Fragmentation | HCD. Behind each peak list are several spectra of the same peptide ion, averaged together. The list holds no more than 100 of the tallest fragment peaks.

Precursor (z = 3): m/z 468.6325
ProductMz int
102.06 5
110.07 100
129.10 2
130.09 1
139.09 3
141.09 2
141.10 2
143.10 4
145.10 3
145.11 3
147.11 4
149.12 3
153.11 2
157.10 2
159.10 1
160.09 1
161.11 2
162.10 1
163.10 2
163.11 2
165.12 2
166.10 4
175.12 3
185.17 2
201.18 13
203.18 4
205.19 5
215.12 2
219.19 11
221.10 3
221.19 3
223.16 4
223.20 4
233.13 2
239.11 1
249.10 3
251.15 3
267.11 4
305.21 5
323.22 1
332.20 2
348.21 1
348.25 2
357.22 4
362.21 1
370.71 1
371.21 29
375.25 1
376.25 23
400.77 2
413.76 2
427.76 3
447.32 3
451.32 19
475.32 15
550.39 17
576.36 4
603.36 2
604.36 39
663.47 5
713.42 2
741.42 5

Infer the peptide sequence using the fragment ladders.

Precursor at m/z 468.6325 and 3+, hence neutral mass 1402.876 Da.

y ladder, starting at 19.018 for water plus a proton, read from the C-terminus:
y1 451.32: +432.30 = K(+304.21)
y2 550.39: +99.07 = V
y3 663.47: +113.08 = L/I
What remains between the final y ion and the whole peptide (MH+)? 740.41 = an open gap

b series, N-terminal end first, starting from the mass of a proton (1.007):
b1 376.25: +375.24 = A with the terminal +304.21
b2 475.32: +99.07 = V
b3 604.36: +129.04 = E
b4 741.42: +137.06 = H
Spacing between the final b ion and MH+ minus water: 644.45 = an open gap

The peptide assignment is (+304.21)-AVEHLVK(+304.21), for which the calculated mass is 1402.876 Da. The ladders do not distinguish L from I.

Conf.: near certain
What each peak is: [(451.32, "y(1)"), (550.39, "y(2)"), (663.47, "y(3)"), (400.77, "y(4)^2"), (376.25, "b(1)"), (475.32, "b(2)"), (604.36, "b(3)"), (741.42, "b(4)"), (371.21, "b(4)^2"), (427.76, "b(5)^2"), (362.21, "b(4)-H2O^2"), (348.25, "a(1)"), (447.32, "a(2)"), (576.36, "a(3)"), (713.42, "a(4)"), (223.16, "internal HL-CO"), (239.11, "internal EH-CO"), (249.10, "internal EH-H2O"), (251.15, "internal HL"), (267.11, "internal EH"), (102.06, "E immonium"), (110.07, "H immonium"), (305.21, "intact tag")]